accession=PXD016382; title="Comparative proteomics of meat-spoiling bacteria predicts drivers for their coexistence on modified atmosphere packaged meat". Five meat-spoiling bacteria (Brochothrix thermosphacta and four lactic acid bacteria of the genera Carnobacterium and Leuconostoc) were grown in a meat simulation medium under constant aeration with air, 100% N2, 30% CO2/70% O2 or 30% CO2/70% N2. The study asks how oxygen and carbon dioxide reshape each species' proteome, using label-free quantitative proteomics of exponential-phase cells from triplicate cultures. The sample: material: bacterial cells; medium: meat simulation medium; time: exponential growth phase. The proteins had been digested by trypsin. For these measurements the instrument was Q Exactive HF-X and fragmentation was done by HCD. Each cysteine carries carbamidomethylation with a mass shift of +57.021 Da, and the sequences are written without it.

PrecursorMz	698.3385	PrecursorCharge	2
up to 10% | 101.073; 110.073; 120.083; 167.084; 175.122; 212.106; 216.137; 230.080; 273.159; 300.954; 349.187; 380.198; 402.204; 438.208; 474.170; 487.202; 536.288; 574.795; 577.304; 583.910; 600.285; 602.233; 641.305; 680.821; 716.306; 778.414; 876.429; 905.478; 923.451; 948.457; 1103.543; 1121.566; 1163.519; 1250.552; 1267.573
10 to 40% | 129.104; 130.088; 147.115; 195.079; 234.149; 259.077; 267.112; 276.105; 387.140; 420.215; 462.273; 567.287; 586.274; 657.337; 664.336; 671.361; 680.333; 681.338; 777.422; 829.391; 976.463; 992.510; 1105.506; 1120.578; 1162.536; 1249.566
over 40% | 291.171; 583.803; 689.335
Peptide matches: {"QM[+15.9949]QSQISDLSSR": 0.99}
Elemental formula: C54H94N18O23S
Precursor mass error: +11.8 ppm
Bond coverage: 9 of 11
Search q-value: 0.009
Observed mass: 1394.662 Da
Peak identities:
ion	m/z
a_1	101.073
y_1	175.122
b_2-CH4SO	212.106
b_2-NH3	259.077
b_2	276.105
y_3	349.187
b_3-NH3	387.140
y_4	462.273
b_4-NH3	474.170
y_5	577.304
b_5-NH3	602.233
y_6	664.336
prec-H2O 2+	689.335
y_7	777.422
y_8	905.478
y_9	992.510
y_10-NH3	1103.543
y_10	1120.578
Probably mixed in: NDSRNELFEGSK (2+, m/z 698.33): y_1 147.115, b_2 230.080, y_2 234.149, y_3 291.171, y_4 420.215, y_5 567.287, b_6 716.306, b_7 829.391, b_8 976.463, b_9 1105.506, b_10 1162.536, b_11 1249.566